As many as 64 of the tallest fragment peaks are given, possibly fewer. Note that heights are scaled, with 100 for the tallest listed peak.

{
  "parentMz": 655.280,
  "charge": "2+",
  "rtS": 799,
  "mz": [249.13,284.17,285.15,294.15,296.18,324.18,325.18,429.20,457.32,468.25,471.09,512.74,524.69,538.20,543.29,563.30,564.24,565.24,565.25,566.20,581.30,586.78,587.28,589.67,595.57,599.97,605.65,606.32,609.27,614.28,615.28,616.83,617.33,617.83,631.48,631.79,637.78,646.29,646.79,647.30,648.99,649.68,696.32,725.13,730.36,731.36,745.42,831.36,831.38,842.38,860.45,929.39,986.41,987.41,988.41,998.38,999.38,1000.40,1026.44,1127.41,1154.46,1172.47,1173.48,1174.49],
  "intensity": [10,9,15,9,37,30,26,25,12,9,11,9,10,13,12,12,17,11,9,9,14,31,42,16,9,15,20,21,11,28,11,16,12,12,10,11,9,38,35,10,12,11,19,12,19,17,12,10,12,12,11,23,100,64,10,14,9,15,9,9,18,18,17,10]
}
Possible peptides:
1) HWGSLDGQGSEH, probability 99%
Modified residues: none
Explained intensity: 46%
Backbone bonds with an ion: 9 of 11
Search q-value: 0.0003
From protein: Carbonic anhydrase 2 (CA2, P00918)
Position in protein: 96-107
Organism: Homo sapiens
Measured neutral mass: 1308.545 Da
Peak annotations: 285.15: y_2 +EH | 429.20: y_4 +GS | 614.28: y_6 +GQ | 842.38: y_8 +LD | 929.39: y_9 +S | 986.41: y_10 +G | 1172.47: y_11 +W | 586.78: y_11++ | 324.18: b_2 +HW | 468.25: b_4 +GS | 581.30: b_5 +L | 696.32: b_6 +D | 1154.46: b_11 | 563.30: b_5-H2O | 296.18: a_2 | 646.29: precursor-H2O++ | 615.28: y_6 isotope | 987.41: y_10 isotope | 1173.48: y_11 isotope

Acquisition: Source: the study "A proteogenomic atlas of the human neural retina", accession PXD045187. Origin (species): Homo sapiens. The sample: material: neural retina; clinical group: healthy (no visual impairment). The protease here was chymotrypsin. The data come from timsTOF Pro 2. MS2 resolution: low (0.5 m/z tolerance).